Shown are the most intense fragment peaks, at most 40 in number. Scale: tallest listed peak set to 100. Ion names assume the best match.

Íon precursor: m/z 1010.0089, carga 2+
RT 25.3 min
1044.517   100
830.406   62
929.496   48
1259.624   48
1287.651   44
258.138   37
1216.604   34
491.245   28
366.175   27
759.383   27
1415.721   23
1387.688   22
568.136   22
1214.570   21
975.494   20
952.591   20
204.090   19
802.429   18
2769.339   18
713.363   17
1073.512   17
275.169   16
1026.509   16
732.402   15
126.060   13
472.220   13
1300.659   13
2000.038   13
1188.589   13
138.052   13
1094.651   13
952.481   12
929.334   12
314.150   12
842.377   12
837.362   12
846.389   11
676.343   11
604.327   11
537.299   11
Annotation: 275.169 = y2+ +QK, 491.245 = y4+ +SE, 604.327 = y5+ +I, 732.402 = y6+ +Q, 975.494 = y9+ +TAA, 952.481 = y17++, 759.383 = b6+, 830.406 = b7+ +A, 929.496 = b8+ +V, 1044.517 = b9+ +D, 1216.604 = b11+ +TA, 1287.651 = b12+ +A, 1073.512 = y10-NH3+, 1026.509 = b9-H2O+
Interpretation: DLRSWTAVDTAAQISEQK
Est. probability: 0.99
Other candidates: -
Chemical formula: C86H139N25O31
Calculated monoisotopic mass: 2018.0069 Da
Protein: HLA class I histocompatibility antigen, alpha chain E (HLA-E, P13747)
Protein positions: 150-167
Taxon: Homo sapiens
Residues the ladder does not order: L2-T6, T10-A11, S15-E16, Q17-K18

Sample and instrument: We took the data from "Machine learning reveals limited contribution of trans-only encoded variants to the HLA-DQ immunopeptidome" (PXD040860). In terms of species, the sample is from Homo sapiens. Conditions of this sample: run type: fraction series; strain: IHW09052; material: HLA-homozygous B lymphoblastoid cells; medium: RPMI with 15% fetal bovine serum and sodium pyruvate; extract: HLA-DQ-bound peptides (SPVL3 antibody affinity eluate); fraction: RP-HPLC fraction 21. Was there a digestion step? No, the peptides were measured without protease treatment. For these measurements the instrument was TripleTOF 5600.